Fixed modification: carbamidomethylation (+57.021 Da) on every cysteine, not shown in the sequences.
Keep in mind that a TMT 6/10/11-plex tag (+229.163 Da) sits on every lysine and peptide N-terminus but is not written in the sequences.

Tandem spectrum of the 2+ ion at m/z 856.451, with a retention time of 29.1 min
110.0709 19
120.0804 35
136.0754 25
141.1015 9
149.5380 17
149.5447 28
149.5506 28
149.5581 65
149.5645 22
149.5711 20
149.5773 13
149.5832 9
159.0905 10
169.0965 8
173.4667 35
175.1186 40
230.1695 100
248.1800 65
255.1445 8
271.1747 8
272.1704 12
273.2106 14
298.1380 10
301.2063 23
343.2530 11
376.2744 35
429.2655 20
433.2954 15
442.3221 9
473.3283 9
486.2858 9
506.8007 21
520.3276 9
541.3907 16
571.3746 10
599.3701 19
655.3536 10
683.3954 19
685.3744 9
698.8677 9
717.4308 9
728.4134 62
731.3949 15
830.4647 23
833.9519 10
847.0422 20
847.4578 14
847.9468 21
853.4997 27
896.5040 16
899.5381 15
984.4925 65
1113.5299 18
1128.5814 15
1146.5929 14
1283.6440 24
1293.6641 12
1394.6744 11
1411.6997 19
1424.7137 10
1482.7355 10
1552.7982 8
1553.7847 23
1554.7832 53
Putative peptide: AQGLEPAYSFMIR - 0.99
Mods: only the fixed ones
Share of listed intensity explained: 45%
Bonds covered: 10 of 12
Protein: Sulfite reductase [NADPH] subunit beta (CTHT_0039450, G0S4A2)
Residues whose order the peaks leave open: P6-A7, Y8-S9
Fragment ions: Imm-F 120.0804, Imm-Y 136.0754, y1 175.1186, tag ion 230.1695, y2-17 271.1747, a1 273.2106, internal-EPA 298.1380, b1 301.2063, b2 429.2655, b3 486.2858, a4 571.3746, b4 599.3701, b5 728.4134, precursor-18(2+) 847.4578, precursor-17(2+) 847.9468, b7 896.5040, y8 984.4925, y9 1113.5299, b9-18 1128.5814, b9 1146.5929, y11 1283.6440, b10 1293.6641, y12-17 1394.6744, y12 1411.6997, b11 1424.7137

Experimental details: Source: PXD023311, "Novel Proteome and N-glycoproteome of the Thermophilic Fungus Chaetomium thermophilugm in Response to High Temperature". The sample comes from Thermochaetoides thermophila. Experimental condition: strain: CGMCC 3.17990; material: mycelium; medium: CCM medium; time: 3 days growth; temperature: 30, 50 and 55 °C mixed in one TMT set; fraction: 18. The proteins had been digested by trypsin. Acquired on Q Exactive Plus with HCD.